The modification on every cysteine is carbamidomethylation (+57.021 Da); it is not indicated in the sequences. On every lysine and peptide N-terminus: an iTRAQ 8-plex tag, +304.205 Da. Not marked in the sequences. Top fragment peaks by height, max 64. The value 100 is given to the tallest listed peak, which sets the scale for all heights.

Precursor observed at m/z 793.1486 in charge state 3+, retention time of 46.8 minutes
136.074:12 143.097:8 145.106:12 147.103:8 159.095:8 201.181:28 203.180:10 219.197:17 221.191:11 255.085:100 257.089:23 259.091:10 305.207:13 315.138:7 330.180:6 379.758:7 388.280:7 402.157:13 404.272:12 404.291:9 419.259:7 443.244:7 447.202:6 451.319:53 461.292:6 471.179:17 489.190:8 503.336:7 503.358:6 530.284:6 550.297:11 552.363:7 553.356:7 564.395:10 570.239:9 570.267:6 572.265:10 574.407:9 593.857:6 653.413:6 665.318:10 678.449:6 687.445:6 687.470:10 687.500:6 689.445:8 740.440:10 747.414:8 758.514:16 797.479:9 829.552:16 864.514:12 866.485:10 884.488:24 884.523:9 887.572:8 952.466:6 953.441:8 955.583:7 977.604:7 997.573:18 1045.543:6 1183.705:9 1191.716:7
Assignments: 451.319 = y1 +K, 678.449 = y3 +QV, 864.514 = y5 +AD, 977.604 = y6 +L, 1191.716 = y8 +TL, 404.291 = b1 +V, 503.358 = b2 +V, 687.470 = b4 +AL, 758.514 = b5 +A, 829.552 = b6 +A, 955.583 = b8-H2O
Top candidate: VVALAAGSNVTLLADQVK
Confidence: almost certain, 99%
Modified residues: only the fixed ones
Monoisotopic mass: 2376.4202 Da
Precursor mass error: +1.6 ppm
Residues the ladder does not order: A3-L4, G7-V10, T11-L12, A14-D15, Q16-V17

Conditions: Source organism: Arachis hypogaea. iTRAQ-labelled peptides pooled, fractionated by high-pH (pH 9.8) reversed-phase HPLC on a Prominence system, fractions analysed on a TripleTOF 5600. The sample: run type: fraction series; material: shell; extract: high-pH reversed-phase peptide fraction; itraq channels: mixed treatment conditions. Digestion protease: trypsin. Which instrument? TripleTOF 5600.